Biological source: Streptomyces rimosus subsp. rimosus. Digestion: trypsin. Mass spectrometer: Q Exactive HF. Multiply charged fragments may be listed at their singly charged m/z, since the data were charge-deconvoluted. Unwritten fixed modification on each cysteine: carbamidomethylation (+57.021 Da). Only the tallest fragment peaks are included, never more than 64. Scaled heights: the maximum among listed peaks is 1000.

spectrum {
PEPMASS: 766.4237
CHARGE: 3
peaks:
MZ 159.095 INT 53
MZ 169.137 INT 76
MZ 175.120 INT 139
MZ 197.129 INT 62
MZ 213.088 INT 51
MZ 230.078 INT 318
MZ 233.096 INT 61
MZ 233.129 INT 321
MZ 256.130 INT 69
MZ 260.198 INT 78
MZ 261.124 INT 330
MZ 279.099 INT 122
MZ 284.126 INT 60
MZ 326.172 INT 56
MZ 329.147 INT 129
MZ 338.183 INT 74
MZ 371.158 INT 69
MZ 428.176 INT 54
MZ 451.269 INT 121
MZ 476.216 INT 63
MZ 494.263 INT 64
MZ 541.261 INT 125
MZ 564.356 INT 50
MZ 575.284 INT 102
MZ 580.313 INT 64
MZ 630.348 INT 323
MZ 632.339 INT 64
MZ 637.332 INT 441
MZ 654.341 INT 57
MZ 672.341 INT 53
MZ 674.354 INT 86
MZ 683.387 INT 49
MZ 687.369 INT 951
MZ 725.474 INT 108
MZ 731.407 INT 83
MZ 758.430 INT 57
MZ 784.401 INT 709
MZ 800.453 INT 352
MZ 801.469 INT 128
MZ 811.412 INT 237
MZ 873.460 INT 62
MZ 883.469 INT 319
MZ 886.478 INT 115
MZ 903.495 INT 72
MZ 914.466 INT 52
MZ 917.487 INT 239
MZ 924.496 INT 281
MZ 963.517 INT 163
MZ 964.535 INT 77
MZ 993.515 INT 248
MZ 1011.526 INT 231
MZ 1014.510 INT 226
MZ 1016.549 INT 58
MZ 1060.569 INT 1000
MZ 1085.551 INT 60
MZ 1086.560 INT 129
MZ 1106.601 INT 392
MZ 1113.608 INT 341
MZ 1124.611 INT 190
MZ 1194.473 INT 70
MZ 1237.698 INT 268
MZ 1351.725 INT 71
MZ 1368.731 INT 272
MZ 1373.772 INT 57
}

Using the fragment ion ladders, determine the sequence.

From precursor m/z 766.4237 and charge 3+, the neutral mass comes to 2296.249 Da.

y series, read from the C-terminus, starting from water plus a proton (19.018):
y2 260.198: +241.180 = perhaps K + L/I (order unknown)
y(n) 630.348: +370.150 = a stretch that the mass alone does not identify
y(n) 687.369: +57.021 = G
y(n) 800.453: +113.084 = L/I
y(n) 963.517: +163.064 = Y
y(n) 1060.569: +97.052 = P
y(n) 1373.772: +313.203 = a stretch that the mass alone does not identify
From the end of the y ladder to the whole peptide (MH+): 923.48 = a stretch that the mass alone does not identify

From the N-terminus, the b series, with one proton (1.007) as its origin:
b2 230.078: +229.071 = perhaps D + N (order unknown)
b3 329.147: +99.069 = V
b4 476.216: +147.069 = F
b5 575.284: +99.068 = V
b6 674.354: +99.070 = V
b7 811.412: +137.058 = H
b8 924.496: +113.084 = L/I
b9 1011.526: +87.030 = S
b10 1124.611: +113.085 = L/I
b11 1237.698: +113.087 = L/I

These steps get as far as [gap 229.071]VFVVHLSLLPYLG[gap 370.150][gap 241.180], leaving the gaps open. Mass does not tell L from I, so L stands for either.

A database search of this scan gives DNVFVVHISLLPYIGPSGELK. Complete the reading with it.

DN weighs 229.070, for the gap of 229.071.
PSGE weighs 370.149, for the gap of 370.150.
LK weighs 241.179, for the gap of 241.180.
Its calculated mass is 2296.247 Da, and the precursor gives 2296.249.

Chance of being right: 0.99
Fragment ions: 260.20 -> y2; 630.35 -> y6; 687.37 -> y7; 800.45 -> y8; 963.52 -> y9; 1060.57 -> y10; 1373.77 -> y13; 230.08 -> b2; 329.15 -> b3; 476.22 -> b4; 575.28 -> b5; 674.35 -> b6; 811.41 -> b7; 924.50 -> b8; 1011.53 -> b9; 1124.61 -> b10; 1237.70 -> b11; 993.52 -> b9-H2O; 1106.60 -> b10-H2O; 233.13 -> int. PY-CO; 261.12 -> int. PY; 338.18 -> int. HIS; 371.16 -> int. PSGE; 451.27 -> int. HISL